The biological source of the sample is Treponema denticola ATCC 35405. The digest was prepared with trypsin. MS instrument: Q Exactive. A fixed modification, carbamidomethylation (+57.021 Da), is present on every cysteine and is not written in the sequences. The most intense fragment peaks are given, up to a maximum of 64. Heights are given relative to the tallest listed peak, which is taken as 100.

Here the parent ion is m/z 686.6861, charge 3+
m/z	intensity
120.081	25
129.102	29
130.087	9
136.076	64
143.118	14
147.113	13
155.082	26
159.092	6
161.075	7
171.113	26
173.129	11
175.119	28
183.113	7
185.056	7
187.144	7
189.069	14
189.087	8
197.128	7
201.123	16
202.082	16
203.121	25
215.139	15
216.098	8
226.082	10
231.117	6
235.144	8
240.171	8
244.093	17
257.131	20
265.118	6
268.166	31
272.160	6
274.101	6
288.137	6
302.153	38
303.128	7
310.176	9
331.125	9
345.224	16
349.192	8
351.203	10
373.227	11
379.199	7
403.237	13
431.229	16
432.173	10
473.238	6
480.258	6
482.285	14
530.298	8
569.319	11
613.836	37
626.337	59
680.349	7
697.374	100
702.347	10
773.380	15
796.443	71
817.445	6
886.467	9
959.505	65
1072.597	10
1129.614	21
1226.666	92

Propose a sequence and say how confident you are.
{"LGMVTSNEPGLYVAGSHGIR": "99%"}

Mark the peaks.
136.076 = imm. Y | 143.118 = a2 | 155.082 = internal PG | 161.075 = internal GM-CO | 171.113 = b2 | 173.129 = internal VT-CO | 175.119 = y1 | 183.113 = internal VT-H2O | 189.069 = internal GM | 189.087 = internal TS | 201.123 = internal VT | 202.082 = internal SN | 203.121 = internal MV-CO | 216.098 = internal AGS | 226.082 = internal NE-H2O | 231.117 = internal MV | 244.093 = internal NE | 268.166 = internal PGL | 288.137 = internal GMV | 302.153 = b3 | 303.128 = internal TSN | 331.125 = internal SNE | 345.224 = y3 | 349.192 = y7^2 | 431.229 = internal PGLY | 432.173 = internal TSNE | 480.258 = y9^2 | 482.285 = y4 | 530.298 = internal PGLYV | 569.319 = y5 | 613.836 = y12^2 | 626.337 = y6 | 680.349 = y7-NH3 | 697.374 = y7 | 796.443 = y8 | 959.505 = y9 | 1072.597 = y10 | 1129.614 = y11 | 1226.666 = y12

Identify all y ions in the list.
y1, y3, y4, y5, y6, y7, y8, y9, y10, y11 and y12.

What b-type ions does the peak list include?
b2 and b3.

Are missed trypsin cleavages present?
The peptide contains none.